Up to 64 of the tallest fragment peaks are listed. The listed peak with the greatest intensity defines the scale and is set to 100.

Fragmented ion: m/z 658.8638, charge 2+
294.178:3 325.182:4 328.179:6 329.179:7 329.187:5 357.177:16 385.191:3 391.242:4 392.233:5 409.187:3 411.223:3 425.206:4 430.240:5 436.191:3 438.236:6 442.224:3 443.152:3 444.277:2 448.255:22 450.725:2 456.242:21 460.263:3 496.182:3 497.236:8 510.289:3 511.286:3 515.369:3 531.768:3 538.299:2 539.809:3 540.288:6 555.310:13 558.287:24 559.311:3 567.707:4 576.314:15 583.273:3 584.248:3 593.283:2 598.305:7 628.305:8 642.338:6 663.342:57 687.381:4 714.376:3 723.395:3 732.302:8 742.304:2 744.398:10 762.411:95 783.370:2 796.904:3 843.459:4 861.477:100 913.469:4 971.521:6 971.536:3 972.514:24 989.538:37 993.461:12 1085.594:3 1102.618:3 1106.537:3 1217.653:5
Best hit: VDLQVVSQGPFK, probability 99%
Modified residues: none
Molecular formula: C60H97N15O18
Bonds covered: 9 of 11
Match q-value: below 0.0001
Order taken from the database: G9-P10, F11-K12
What each peak is: 294.178 -> y2; 328.179 -> b3; 357.177 -> int(DLQ); 430.240 -> y4-H2O; 438.236 -> b4-H2O; 448.255 -> y4; 456.242 -> b4; 555.310 -> b5; 576.314 -> y5; 663.342 -> y6; 723.395 -> b7-H2O; 744.398 -> y7-H2O; 762.411 -> y7; 843.459 -> y8-H2O; 861.477 -> y8; 971.536 -> y9-H2O; 972.514 -> y9-NH3; 989.538 -> y9; 1085.594 -> y10-NH3; 1102.618 -> y10; 1217.653 -> y11

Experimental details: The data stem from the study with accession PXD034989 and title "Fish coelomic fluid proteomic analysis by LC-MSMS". Digestion protease: trypsin. The mass spectrometer was timsTOF Pro.